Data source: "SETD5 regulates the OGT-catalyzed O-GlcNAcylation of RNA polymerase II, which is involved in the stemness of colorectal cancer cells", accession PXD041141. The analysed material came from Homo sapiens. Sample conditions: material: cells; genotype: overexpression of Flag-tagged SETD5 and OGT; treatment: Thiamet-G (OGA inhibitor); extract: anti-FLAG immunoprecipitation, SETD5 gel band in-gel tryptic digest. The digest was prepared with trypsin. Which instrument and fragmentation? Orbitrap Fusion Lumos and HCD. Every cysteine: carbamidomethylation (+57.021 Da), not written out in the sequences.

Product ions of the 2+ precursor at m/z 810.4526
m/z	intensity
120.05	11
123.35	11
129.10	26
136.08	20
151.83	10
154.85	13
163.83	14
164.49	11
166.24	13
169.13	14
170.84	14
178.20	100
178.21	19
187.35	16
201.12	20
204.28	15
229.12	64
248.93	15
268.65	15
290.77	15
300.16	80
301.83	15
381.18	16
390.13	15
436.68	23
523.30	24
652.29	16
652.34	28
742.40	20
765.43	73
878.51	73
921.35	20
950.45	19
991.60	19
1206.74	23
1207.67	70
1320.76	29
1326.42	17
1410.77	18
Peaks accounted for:
m/z 523.30: y(4)
m/z 652.34: y(5) +E
m/z 765.43: y(6) +I
m/z 878.51: y(7) +I
m/z 991.60: y(8) +L
m/z 1207.67: y(10) +DT
m/z 1320.76: y(11) +L
m/z 229.12: b(2) +DL
m/z 300.16: b(3) +A
m/z 742.40: b(7)
m/z 129.10: y(1)-H2O
m/z 201.12: a(2)
m/z 136.08: imm. Y
Call: DLALDTLIIEYRGK [confident, 99%]
Modified residues: none
Elemental formula: C73H122N18O23
Monoisotopic mass: 1618.8930 Da
Precursor error: -1.5 ppm
Matched intensity: 53%
Species: Homo sapiens
Measured neutral mass: 1618.891 Da